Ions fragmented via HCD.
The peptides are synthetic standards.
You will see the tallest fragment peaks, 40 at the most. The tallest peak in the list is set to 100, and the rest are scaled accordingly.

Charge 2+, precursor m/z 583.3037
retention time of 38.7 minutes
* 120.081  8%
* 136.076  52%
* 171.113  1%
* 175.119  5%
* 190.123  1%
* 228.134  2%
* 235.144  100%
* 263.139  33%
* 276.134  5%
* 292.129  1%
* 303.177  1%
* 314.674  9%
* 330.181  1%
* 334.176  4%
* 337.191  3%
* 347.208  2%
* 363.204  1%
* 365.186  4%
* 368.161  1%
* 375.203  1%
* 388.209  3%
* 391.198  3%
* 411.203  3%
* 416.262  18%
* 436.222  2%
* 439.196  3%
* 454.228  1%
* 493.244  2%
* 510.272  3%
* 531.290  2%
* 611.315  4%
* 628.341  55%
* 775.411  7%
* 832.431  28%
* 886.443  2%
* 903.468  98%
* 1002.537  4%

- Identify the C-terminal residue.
  Arginine (R)

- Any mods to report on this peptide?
  Negative.

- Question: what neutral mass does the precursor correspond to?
  Mass (neutral) 1164.593 Da, computed as (m/z − 1.00728) × 2.

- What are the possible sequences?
  YVAGFPDLQR
Probability: 99%
Also possible: none

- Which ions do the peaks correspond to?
  a2	235.144
y8	903.468
y5	628.341
Y immonium	136.076
b2	263.139
y7	832.431
y3	416.262
y5 2+	314.674
F immonium	120.081
y6	775.411
y1	175.119
internal-AGF	276.134
y9	1002.537
y5-NH3	611.315
b3	334.176
b4	391.198
y6 2+	388.209
y4	531.290
internal-VAG	228.134
y8-NH3	886.443
internal-VA	171.113
y2	303.177
internal-PDLQ	454.228
a4	363.204
internal-VAGF	375.203